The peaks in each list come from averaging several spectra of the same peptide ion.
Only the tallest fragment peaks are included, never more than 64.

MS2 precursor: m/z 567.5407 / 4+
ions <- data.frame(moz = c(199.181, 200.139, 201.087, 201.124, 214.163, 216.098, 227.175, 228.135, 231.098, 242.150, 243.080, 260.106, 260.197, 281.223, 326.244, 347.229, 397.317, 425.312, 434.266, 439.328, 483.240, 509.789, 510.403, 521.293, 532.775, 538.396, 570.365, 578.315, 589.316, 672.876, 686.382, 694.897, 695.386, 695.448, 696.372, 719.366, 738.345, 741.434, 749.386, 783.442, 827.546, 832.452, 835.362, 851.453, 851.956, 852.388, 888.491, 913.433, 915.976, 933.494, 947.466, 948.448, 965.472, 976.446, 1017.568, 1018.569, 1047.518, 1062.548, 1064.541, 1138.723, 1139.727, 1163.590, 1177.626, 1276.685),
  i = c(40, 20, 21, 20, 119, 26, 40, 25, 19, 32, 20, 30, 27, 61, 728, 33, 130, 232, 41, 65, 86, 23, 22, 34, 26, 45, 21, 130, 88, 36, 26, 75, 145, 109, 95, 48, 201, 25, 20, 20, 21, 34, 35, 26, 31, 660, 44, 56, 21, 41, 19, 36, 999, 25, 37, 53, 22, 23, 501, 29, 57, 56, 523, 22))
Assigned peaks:
| m/z | ion |
|---|---|
| 260.20 | y2 |
| 347.23 | y3 |
| 434.27 | y4 |
| 521.29 | y5 |
| 578.32 | y6 |
| 738.35 | y7 |
| 852.39 | y8 |
| 965.47 | y9 |
| 483.24 | y9^2 |
| 1064.54 | y10 |
| 532.78 | y10^2 |
| 1177.63 | y11 |
| 589.32 | y11^2 |
| 1276.69 | y12 |
| 835.36 | y8-NH3 |
| 947.47 | y9-H2O |
| 948.45 | y9-NH3 |
| 1047.52 | y10-NH3 |
| 200.14 | int IN-CO |
| 201.12 | int SI |
| 228.14 | int IN |
| 326.24 | int LVI |
| 425.31 | int VLVI |
Assignment: KEM[+15.9949]NEFPVVLVINC[+57.0215]GSSSIK
Probability correct: 99%
Molecular formula: C98H163N25O32S2 | Theoretical neutral mass: 2266.1337 Da | Residues whose order the peaks leave open: K1-V8, I19-K20

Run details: The sample was prepared from Escherichia coli. Spectra were acquired by HCD fragmentation.